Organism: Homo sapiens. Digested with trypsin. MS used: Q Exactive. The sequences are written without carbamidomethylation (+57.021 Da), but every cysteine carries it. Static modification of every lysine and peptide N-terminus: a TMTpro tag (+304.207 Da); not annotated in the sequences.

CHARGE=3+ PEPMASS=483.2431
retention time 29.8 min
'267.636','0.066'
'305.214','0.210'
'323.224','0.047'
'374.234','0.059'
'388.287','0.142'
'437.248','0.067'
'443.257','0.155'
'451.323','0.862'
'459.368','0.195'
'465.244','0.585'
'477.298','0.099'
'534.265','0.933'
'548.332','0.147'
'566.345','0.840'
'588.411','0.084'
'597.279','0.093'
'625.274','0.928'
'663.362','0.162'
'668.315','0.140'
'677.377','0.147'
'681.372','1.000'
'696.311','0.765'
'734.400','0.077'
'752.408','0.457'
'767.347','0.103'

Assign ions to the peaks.
ion	m/z
y1	451.32
y2	566.35
y3	681.37
y4	752.41
b1	465.24
b2	625.27
b3	696.31
b4	767.35
y2-H2O	548.33
y3-H2O	663.36
y4-H2O	734.40
a1	437.25
a2	597.28
a3	668.32
tag ion	305.21

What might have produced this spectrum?
#1 CCAADDK (99%)

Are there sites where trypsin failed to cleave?
None present.

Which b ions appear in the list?
b1, b2, b3 and b4.